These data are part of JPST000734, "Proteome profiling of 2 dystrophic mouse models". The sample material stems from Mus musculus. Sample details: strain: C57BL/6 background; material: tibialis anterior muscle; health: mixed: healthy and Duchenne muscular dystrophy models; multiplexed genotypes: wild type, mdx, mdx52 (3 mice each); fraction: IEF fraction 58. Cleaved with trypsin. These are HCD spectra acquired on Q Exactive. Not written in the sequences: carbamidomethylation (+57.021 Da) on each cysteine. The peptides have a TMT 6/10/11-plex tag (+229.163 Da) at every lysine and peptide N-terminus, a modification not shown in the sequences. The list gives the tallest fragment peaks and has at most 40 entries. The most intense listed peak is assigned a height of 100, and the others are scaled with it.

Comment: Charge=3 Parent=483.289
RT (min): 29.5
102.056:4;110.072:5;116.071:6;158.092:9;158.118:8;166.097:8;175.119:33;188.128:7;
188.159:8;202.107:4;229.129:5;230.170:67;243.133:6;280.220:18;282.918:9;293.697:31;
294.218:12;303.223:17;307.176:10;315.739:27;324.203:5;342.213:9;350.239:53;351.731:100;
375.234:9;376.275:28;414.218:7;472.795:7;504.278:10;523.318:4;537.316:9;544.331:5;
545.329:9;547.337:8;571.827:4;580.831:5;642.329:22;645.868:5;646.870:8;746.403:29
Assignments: 175.119 y1, 375.234 y3, 504.278 y4, 746.403 y6, 294.218 b1^2, 351.731 b2^2, 472.795 b4^2, 537.316 b5^2, 580.831 b6^2, 158.092 y1-NH3, 571.827 b6-H2O^2, 102.056 imm(E), 230.170 cleaved tag
Possible peptides: {"KDLEESIR": 0.99}
Monoisotopic mass: 1446.8448 Da
Bond coverage: 6 of 7
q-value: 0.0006
Precursor neutral mass: 1446.845 Da
Order taken from the database: L3-E4